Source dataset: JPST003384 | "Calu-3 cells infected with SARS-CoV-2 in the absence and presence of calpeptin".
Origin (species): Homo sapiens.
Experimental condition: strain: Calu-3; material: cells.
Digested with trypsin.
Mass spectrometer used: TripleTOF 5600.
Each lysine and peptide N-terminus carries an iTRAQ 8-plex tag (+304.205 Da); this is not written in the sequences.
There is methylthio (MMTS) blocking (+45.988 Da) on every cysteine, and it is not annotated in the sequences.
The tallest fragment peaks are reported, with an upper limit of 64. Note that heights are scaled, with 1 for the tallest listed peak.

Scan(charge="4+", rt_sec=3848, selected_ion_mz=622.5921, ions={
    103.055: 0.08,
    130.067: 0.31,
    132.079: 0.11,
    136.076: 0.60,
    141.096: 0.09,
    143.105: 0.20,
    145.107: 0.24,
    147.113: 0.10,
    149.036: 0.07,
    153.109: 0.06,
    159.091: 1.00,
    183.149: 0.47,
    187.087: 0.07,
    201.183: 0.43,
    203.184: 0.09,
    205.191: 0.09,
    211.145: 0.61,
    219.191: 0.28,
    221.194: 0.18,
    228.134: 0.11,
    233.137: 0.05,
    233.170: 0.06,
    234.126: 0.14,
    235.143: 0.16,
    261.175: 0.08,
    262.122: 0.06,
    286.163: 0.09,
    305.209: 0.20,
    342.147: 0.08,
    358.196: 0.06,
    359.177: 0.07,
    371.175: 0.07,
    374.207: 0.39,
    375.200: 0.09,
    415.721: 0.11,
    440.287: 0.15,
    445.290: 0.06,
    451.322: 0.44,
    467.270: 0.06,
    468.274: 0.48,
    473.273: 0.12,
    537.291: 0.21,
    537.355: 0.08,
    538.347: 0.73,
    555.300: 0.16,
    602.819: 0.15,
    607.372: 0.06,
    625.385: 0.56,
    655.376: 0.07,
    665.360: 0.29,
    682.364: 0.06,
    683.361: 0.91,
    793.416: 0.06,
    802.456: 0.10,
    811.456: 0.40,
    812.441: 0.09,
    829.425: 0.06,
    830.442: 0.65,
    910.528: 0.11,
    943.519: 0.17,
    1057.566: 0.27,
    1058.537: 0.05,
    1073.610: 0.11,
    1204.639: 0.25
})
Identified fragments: 451.322: y1 +K | 538.347: y2 +S | 625.385: y3 +S | 811.456: y4 +W | 910.528: y5 +V | 1073.610: y6 +Y | 537.291: y6++ | 468.274: b1 +Y | 555.300: b2 +S | 683.361: b3 +Q | 830.442: b4 +F | 943.519: b5 +I | 1057.566: b6 +N | 1204.639: b7 +F | 607.372: y3-H2O | 665.360: b3-H2O | 440.287: a1 | 655.376: a3 | 183.149: int. PI-CO | 211.145: int. PI | 228.134: int. IN | 374.207: int. PIY | 375.200: int. FIN | 473.273: int. PIYV | 136.076: imm(Y) | 159.091: imm(W)
What it could be:
#1 YSQFINFPIYVWSSK - 99%
Modified residues: only the fixed ones | Molecular formula: C107[13C]14H175N25[15N]2O29 | Error: -2.7 ppm | Matched intensity: 68% | Cleavages seen: 13 of 14 | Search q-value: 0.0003 | Residues whose order the peaks leave open: P8-I9